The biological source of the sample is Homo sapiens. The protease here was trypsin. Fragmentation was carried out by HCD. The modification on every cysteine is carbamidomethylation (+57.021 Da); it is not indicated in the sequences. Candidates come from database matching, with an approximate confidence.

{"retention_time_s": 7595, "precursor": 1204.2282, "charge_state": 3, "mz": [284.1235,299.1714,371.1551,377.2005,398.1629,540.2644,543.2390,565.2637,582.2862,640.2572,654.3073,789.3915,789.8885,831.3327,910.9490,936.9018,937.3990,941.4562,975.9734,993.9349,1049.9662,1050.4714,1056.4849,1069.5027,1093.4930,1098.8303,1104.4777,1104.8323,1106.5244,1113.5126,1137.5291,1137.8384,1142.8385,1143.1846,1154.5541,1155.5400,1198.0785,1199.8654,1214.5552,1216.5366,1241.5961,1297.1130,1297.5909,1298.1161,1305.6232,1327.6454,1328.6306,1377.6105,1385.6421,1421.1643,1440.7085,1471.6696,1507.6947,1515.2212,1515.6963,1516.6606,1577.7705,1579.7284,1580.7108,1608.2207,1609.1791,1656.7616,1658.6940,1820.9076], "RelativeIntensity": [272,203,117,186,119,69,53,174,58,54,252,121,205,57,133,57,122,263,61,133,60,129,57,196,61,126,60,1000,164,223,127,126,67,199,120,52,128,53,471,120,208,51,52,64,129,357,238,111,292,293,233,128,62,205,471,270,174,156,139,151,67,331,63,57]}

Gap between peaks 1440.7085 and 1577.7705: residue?
A gap of 137.0620 fits histidine (H), residue mass 137.0589.

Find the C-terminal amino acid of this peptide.
Lysine (K).

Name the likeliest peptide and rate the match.
ALNPGESTACQSSVAGMEGSVHLITGDSSINYTEK
Assignment confidence: very high

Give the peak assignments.
284.12 (int PGE), 299.17 (b3), 371.16 (int PGES), 377.20 (y3), 540.26 (y4), 543.24 (int PGESTA), 565.26 (b6-NH3), 582.29 (b6), 654.31 (y5), 789.39 (y14++), 789.89 (y14++ iso1), 910.95 (y17++), 941.46 (y8), 1056.48 (y9), 1069.50 (y20++), 1104.83 (y32+++), 1113.51 (y10), 1154.55 (y22++), 1198.08 (y23++), 1214.56 (y11), 1216.54 (b12), 1241.60 (y24++), 1297.11 (y25-NH3++), 1305.62 (y25++), 1327.65 (y12), 1385.64 (y26++), 1421.16 (y27++), 1440.71 (y13), 1471.67 (y28++), 1515.22 (y29++), 1577.77 (y14), 1579.73 (y30++), 1608.22 (y31++), 1656.76 (y32++), 1820.91 (y17)